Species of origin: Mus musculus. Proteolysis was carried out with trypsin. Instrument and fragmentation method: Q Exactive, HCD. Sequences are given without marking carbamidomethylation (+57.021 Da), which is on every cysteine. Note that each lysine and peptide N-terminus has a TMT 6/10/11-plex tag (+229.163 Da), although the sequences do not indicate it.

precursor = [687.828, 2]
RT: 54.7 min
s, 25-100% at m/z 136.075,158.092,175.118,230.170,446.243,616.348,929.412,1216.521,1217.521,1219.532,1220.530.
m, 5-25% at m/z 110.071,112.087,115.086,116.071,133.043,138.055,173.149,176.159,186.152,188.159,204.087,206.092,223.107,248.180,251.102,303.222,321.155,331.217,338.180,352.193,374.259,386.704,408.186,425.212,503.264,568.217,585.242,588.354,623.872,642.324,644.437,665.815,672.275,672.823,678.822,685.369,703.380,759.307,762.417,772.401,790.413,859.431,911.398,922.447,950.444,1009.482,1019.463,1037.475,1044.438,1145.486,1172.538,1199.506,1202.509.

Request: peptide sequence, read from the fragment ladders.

The precursor sits at m/z 687.828 with charge 2+, so the neutral mass is 1373.641 Da.

y ions in order from the C-terminus, measured from water plus a proton (19.018):
y1 175.118: +156.100 = R
y2 338.180: +163.062 = Y
y3 425.212: +87.032 = S
y4 585.242: +160.030 = C(+57.02)
y5 672.275: +87.033 = S
y6 759.307: +87.032 = S
y8 929.412: +170.105 = a gap that may be A + V, or G + L/I (this step gives no order)
y9 1044.438: +115.026 = D
From the final y ion to the full peptide (MH+): 330.21 = T with the terminal +229.16

b ladder (N-terminus first), start = proton (1.007):
b1 331.217: +330.210 = T with the terminal +229.16
b2 446.243: +115.026 = D
b3 503.264: +57.021 = G
b4 616.348: +113.084 = L/I
b5 703.380: +87.032 = S
b6 790.413: +87.033 = S
b7 950.444: +160.031 = C(+57.02)
b8 1037.475: +87.031 = S
The last b ion falls 319.16 short of MH+ minus water, which corresponds to a gap that may be R + Y (this step gives no order)

Matched peptide: TDGLSSCSYR. Calculated mass: 1373.645 Da. Note that the steps do not separate L from I.

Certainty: 0.99
Ions assigned:
* 112.087 = imm R-NH3
* 133.043 = imm C(cam)
* 136.075 = imm Y
* 158.092 = y1-NH3
* 175.118 = y1
* 223.107 = SY-CO internal
* 230.170 = whole tag
* 251.102 = SY internal
* 303.222 = a1
* 321.155 = y2-NH3
* 331.217 = b1
* 338.180 = y2
* 408.186 = y3-NH3
* 425.212 = y3
* 446.243 = b2
* 503.264 = b3
* 568.217 = y4-NH3
* 585.242 = y4
* 588.354 = a4
* 616.348 = b4
* 672.275 = y5
* 678.822 = parent-H2O^2+
* 685.369 = b5-H2O
* 703.380 = b5
* 759.307 = y6
* 762.417 = a6
* 772.401 = b6-H2O
* 790.413 = b6
* 911.398 = y8-H2O
* 922.447 = a7
* 929.412 = y8
* 950.444 = b7
* 1009.482 = a8
* 1019.463 = b8-H2O
* 1037.475 = b8
* 1044.438 = y9